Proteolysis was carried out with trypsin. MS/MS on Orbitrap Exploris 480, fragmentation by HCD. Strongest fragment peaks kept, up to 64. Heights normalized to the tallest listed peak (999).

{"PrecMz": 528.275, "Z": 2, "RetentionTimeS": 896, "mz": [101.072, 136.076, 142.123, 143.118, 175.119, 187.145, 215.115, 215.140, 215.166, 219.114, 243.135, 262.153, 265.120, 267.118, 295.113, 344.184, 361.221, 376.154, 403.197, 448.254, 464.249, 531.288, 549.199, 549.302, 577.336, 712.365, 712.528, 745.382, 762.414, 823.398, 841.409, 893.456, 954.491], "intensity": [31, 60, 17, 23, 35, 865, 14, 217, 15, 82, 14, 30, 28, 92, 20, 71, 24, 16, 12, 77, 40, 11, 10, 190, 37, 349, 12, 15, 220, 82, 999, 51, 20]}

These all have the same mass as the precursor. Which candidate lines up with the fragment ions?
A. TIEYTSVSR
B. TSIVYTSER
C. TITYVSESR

TIEYTSVSR (A). b and y ions with a match: 10 for A, 2 for B and 5 for C.

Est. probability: 0.99
Fragment assignments: imm. Y 136.08, y1 175.12, a2 187.15, b2 215.14, internal IE 243.14, y2 262.15, internal YT 265.12, b3 344.18, y3 361.22, y4 448.25, y5-H2O 531.29, y5 549.30, y6 712.37, y7-H2O 823.40, y7 841.41, y8 954.49
Likely also present: YMGQLSTTR, 2+, precursor 528.76. Ions: b2 295.11, y4 464.25, y5 577.34, y7 762.41, y8 893.46